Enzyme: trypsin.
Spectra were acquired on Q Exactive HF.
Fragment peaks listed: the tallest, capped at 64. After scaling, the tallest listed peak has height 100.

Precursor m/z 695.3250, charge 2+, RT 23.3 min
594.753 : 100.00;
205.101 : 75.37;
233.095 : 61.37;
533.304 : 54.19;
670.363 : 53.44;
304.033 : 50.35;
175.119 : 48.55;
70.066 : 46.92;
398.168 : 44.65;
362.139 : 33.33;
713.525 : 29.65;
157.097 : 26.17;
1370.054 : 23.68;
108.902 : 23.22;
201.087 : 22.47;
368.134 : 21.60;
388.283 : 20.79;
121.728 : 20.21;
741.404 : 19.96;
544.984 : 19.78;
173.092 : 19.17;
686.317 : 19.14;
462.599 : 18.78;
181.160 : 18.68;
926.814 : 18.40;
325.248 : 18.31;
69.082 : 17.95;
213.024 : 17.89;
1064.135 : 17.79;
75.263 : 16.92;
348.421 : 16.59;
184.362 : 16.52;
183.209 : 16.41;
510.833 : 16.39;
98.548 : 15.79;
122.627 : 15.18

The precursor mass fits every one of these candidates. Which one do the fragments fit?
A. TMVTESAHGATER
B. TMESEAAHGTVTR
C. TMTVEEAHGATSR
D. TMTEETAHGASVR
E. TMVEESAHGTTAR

B

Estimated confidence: near certain, 99%
Annotated peaks: 175.119 -> y1, 533.304 -> y5, 670.363 -> y6, 741.404 -> y7, 233.095 -> b2, 362.139 -> b3, 205.101 -> a2, 686.317 -> prec-18^2